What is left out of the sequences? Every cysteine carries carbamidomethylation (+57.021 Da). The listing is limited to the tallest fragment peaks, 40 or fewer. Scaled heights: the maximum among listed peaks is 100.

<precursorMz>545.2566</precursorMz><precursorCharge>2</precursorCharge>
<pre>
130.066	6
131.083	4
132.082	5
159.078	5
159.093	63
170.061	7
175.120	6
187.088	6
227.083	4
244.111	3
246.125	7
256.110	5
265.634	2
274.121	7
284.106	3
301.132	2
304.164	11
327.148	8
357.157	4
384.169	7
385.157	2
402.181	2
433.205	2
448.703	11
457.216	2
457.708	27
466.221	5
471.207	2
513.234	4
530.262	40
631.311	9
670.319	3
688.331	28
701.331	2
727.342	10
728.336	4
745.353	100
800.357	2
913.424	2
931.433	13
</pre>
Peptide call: ASWGGTPEER, 99%
Modifications: none
Molecular formula: C46H68N14O17
Monoisotopic mass: 1088.4887 Da
Protein: N-formyl peptide receptor 2 (FPR2, P25090)
Protein positions: 181-190
Protein's organism: Homo sapiens
Precursor neutral mass: 1088.499 Da
Residues whose order the peaks leave open: A1-S2
Peak labels: a2 at 131.083 | b2 at 159.078 | W immonium at 159.093 | y1 at 175.120 | int(WG) at 244.111 | int(SW-CO) at 246.125 | int(SW-H2O) at 256.110 | int(SW) at 274.121 | int(WGG) at 301.132 | y2 at 304.164 | b3-H2O at 327.148 | b4-H2O at 384.169 | b4 at 402.181 | y3 at 433.205 | y8-H2O(2+) at 457.216 | y8-NH3(2+) at 457.708 | y8(2+) at 466.221 | y4-NH3 at 513.234 | y4 at 530.262 | y5 at 631.311 | y6-H2O at 670.319 | y6 at 688.331 | y7-H2O at 727.342 | y7 at 745.353 | y8-H2O at 913.424 | y8 at 931.433

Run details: Source species: Homo sapiens. Fragmentation | HCD.